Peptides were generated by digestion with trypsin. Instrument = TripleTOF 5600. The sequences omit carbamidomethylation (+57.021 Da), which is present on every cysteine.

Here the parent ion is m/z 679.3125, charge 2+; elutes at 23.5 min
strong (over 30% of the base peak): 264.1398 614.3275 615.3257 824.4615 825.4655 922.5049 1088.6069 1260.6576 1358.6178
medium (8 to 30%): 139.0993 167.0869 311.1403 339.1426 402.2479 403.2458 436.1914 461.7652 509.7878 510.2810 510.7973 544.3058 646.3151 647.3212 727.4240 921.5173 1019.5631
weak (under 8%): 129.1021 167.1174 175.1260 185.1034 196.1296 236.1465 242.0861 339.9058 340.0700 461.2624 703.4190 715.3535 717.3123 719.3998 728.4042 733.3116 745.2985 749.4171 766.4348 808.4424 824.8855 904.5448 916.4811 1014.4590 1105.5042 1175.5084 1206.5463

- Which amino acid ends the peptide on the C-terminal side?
  It is arginine (R).

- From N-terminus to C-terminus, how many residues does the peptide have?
  It has 12 residues.

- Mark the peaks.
  824.4615 is y7, 614.3275 is y5, 921.5173 is y8, 402.2479 is y3, 646.3151 is b7-H3PO4, 509.7878 is y9++, 544.3058 is y10-H3PO4++, 461.2624 is y8++

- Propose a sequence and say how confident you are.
  GDS[+79.9663]PPPLPDNLR (near certain, 99%)